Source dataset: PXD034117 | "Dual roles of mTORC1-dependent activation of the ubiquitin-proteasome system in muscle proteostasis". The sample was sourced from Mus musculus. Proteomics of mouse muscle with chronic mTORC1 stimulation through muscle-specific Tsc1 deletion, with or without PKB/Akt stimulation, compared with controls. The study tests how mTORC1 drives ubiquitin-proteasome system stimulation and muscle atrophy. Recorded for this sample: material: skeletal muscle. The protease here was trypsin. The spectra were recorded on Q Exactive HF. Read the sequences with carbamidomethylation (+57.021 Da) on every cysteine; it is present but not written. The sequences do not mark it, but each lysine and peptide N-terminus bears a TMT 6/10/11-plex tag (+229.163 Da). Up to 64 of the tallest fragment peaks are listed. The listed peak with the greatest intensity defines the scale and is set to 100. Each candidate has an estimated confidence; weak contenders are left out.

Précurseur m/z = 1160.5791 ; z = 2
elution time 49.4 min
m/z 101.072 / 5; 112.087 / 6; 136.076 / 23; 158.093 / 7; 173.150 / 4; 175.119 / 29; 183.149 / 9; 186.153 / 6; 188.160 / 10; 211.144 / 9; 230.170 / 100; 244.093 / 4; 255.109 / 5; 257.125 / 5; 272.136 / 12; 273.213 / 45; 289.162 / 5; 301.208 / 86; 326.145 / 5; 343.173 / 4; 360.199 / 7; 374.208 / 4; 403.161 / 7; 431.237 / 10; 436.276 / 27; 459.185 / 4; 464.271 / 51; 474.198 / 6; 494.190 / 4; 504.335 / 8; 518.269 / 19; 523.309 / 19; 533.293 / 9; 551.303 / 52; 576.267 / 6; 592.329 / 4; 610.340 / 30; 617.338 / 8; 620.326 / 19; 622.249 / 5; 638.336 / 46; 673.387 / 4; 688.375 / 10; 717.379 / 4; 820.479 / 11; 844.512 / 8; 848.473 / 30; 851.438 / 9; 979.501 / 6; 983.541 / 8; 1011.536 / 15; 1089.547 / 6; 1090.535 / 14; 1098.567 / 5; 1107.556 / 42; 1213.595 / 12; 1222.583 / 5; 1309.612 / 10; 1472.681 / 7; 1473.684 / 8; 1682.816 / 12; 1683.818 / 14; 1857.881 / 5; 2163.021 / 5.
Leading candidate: AYSSPLYSDQQYAVSAANR (secure, 99%)
Modified residues: only the fixed ones | Formula: C99[13C]4H155N26[15N]O34 | Theoretical neutral mass: 2319.1334 Da | Share of listed intensity explained: 91% | Cleavages seen: 17 of 18 | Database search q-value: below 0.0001 | Precursor neutral mass: 2319.144 Da | Residues whose order the peaks leave open: P5-L6
Ions assigned: 101.07 imm Q, 112.09 imm R-NH3, 136.08 imm Y, 158.09 y1-NH3, 175.12 y1, 183.15 internal PL-CO, 211.14 internal PL, 230.17 whole tag, 244.09 internal DQ, 257.13 internal QQ, 272.14 y2-NH3, 273.21 a1, 289.16 y2, 301.21 b1, 343.17 y3-NH3, 360.20 y3, 374.21 internal PLY, 431.24 y4, 436.28 a2, 459.19 internal SDQQ, 464.27 b2, 494.19 internal YSDQ, 518.27 y5, 523.31 a3, 533.29 b3-H2O, 551.30 b3, 576.27 internal PLYSD, 610.34 a4, 617.34 y6, 620.33 b4-H2O, 638.34 b4, 688.38 y7, 717.38 b5-H2O, 820.48 a6, 848.47 b6, 851.44 y8, 979.50 y9, 983.54 a7, 1011.54 b7, 1089.55 y10-H2O, 1090.54 y10-NH3, 1098.57 b8, 1107.56 y10, 1213.60 b9, 1222.58 y11, 1309.61 y12, 1472.68 y13, 1473.68 y13 isotope, 1682.82 y15, 1683.82 y15 isotope